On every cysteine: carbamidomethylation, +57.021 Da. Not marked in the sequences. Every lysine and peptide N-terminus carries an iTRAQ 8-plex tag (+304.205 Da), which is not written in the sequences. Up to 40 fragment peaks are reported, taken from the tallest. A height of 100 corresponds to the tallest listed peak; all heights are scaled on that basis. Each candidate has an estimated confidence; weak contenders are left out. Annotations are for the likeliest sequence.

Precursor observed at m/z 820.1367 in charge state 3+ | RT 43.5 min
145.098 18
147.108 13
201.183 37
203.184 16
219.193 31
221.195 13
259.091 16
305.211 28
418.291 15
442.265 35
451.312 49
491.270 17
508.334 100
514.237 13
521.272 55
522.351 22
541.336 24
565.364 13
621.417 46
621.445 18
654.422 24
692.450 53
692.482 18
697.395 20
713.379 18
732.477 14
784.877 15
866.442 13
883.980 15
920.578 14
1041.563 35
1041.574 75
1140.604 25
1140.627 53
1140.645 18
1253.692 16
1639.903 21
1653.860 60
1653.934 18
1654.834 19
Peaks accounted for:
y1	451.312
y2	508.334
y3	621.417
y4	692.450
y6	920.578
b1	442.265
b2	541.336
b3	654.422
b7	1041.563
b7++	521.272
b8	1140.627
b9	1253.692
b11++	713.379
b13	1653.860
b14++	883.980
cleaved tag	305.211
Top candidate: HVLGTNDVIDGLDIALGK
Confidence: secure, 99%
Mass error: -6.9 ppm
Intensity explained: 56%
Bond coverage: 13 of 17
Protein: ER membrane protein complex subunit 1 (Ahy_A10g048168, A0A445B4I2)
Position in protein: 78-95
Protein's organism: Arachis hypogaea
Residues whose order the peaks leave open: G4-D7, D10-G11

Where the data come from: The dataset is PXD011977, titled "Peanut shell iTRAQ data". Source organism: Arachis hypogaea. Sample conditions: run type: fraction series; material: shell; extract: high-pH reversed-phase peptide fraction; itraq channels: mixed treatment conditions. The digest was prepared with trypsin. Measured on TripleTOF 5600.